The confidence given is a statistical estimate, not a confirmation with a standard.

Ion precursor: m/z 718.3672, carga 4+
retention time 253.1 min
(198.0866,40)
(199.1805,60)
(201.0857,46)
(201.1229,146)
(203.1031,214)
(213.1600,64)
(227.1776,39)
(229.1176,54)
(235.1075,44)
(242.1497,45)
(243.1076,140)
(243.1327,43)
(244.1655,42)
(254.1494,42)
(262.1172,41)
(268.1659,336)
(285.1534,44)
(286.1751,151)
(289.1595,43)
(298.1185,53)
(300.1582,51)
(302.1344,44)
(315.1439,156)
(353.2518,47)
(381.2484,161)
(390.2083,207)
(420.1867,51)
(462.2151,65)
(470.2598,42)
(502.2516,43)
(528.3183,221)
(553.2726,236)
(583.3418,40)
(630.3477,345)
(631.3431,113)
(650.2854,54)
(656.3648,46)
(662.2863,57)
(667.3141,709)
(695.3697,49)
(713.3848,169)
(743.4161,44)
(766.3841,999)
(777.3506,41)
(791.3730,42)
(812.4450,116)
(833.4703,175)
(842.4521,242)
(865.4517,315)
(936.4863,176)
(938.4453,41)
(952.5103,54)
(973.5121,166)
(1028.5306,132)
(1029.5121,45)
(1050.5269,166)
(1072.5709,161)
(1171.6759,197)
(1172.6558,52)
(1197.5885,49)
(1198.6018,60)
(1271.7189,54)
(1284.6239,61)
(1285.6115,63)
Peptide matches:
  TTPAVLFWQWINQSFNAVVNYTNR picked at isotope +1, probability 85%
Chemical formula: C134H193N35O36; Monoisotopic mass: 2868.4347 Da; Intensity explained: 59%; Backbone bonds with an ion: 14 of 23; Taxon: Homo sapiens; Precursor neutral mass: 2869.440 Da (M+1 peak)
Interpreted peaks: 766.3841 [y6]; 667.3141 [y5]; 268.1659 [internal-PAV]; 865.4517 [y7]; 553.2726 [y4]; 528.3183 [internal-PAVLF]; 203.1031 [b2]; 390.2083 [y3]; 936.4863 [y8]; 1050.5269 [y9]; 381.2484 [internal-PAVL]; 315.1439 [internal-WQ]; 243.1076 [internal-NQ]; 462.2151 [internal-FWQ]; 213.1600 [internal-VL]; 1284.6239 [y11]; 1198.6018 [y10 isotope]; 650.2854 [y5-NH3]; 300.1582 [b3]; 420.1867 [internal-SFNA]; 1197.5885 [y10]; 235.1075 [internal-SF]; 285.1534 [internal-NAV]; 289.1595 [y2]; 470.2598 [b5]; 262.1172 [internal-FN]; 583.3418 [b6]

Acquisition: Derived from Homo sapiens. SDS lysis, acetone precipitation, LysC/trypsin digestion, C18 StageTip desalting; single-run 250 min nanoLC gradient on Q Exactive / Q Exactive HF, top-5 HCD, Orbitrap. The sample: material: cell line; strain: JHOS4. Peptides were produced with trypsin as the protease. Precursor fragmentation: HCD.